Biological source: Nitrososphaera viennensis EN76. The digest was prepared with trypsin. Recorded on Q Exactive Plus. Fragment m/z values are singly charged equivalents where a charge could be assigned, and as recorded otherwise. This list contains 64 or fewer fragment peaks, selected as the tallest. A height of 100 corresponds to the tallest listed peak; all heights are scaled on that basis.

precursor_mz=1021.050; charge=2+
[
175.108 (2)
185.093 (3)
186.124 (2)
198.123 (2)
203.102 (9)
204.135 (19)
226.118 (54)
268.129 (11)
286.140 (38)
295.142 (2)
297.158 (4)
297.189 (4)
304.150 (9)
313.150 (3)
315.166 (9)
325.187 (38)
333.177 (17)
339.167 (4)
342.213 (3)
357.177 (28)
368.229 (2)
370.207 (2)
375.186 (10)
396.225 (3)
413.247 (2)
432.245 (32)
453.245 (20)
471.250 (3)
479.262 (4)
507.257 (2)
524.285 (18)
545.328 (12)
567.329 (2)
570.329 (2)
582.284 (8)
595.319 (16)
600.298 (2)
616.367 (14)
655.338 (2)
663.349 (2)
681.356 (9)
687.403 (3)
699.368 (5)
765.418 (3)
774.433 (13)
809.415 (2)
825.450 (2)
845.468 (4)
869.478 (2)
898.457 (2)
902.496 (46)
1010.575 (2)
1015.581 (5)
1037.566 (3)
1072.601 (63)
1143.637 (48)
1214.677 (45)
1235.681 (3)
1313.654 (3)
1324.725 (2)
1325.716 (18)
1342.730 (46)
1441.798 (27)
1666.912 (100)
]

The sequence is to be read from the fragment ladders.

Neutral mass 2040.085 Da (precursor m/z 1021.050, 2+).

Starting from water plus a proton (19.018), the y series reads from the C-terminus:
y2 204.135: +185.117 = a gap consistent with G + K
y3 333.177: +129.042 = E
y4 432.245: +99.068 = V
y5 545.328: +113.083 = L/I
y6 616.367: +71.039 = A
y7 687.403: +71.036 = A
y8 774.433: +87.030 = S
y9 845.468: +71.035 = A
y10 902.496: +57.028 = G
y11 1015.581: +113.085 = L/I
y12 1072.601: +57.020 = G
y13 1143.637: +71.036 = A
y14 1214.677: +71.040 = A
y15 1342.730: +128.053 = Q
y16 1441.798: +99.068 = V
y18 1666.912: +225.114 = a gap consistent with P + Q
From: last y ion; to: whole peptide (MH+); difference: 374.18 = a gap that this step does not resolve

b ions, from the N-terminus, starting at a proton (1.007):
b2 203.102: +202.095 = a gap consistent with A + M, or T + T
b3 304.150: +101.048 = T
b4 375.186: +71.036 = A
b6 600.298: +225.112 = a gap consistent with P + Q
b7 699.368: +99.070 = V
b9 898.457: +199.089 = a gap consistent with A + Q

The steps fix <202.095>TA<225.112>VQAAGLGASAALVE<185.117>, where a mass stands for residues that they leave open. Read L as L or I.

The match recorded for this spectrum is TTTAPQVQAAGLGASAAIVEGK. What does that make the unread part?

TT weighs 202.095, for the gap of 202.095.
PQ weighs 225.111, for the gap of 225.112.
GK weighs 185.116, for the gap of 185.117.
The peptide's calculated mass is 2040.085 Da.

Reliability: 0.99
Fragment annotation: 204.135: y2, 333.177: y3, 432.245: y4, 545.328: y5, 616.367: y6, 687.403: y7, 774.433: y8, 845.468: y9, 902.496: y10, 1015.581: y11, 1072.601: y12, 1143.637: y13, 1214.677: y14, 1342.730: y15, 1441.798: y16, 1666.912: y18, 869.478: y19^2+, 203.102: b2, 304.150: b3, 375.186: b4, 600.298: b6, 699.368: b7, 898.457: b9, 186.124: y2-18, 315.166: y3-18, 1324.725: y15-18, 1325.716: y15-17, 663.349: y15-17^2+, 825.450: y18-17^2+, 185.093: b2-18, 286.140: b3-18, 357.177: b4-18, 582.284: b6-18, 681.356: b7-18, 809.415: b8-18, 175.108: a2, 198.123: int. PQ-28, 226.118: int. PQ, 297.158: int. APQ, 325.187: int. PQV, 370.207: int. VQAA, 396.225: int. APQV, 453.245: int. PQVQ, 524.285: int. PQVQA, 595.319: int. PQVQAA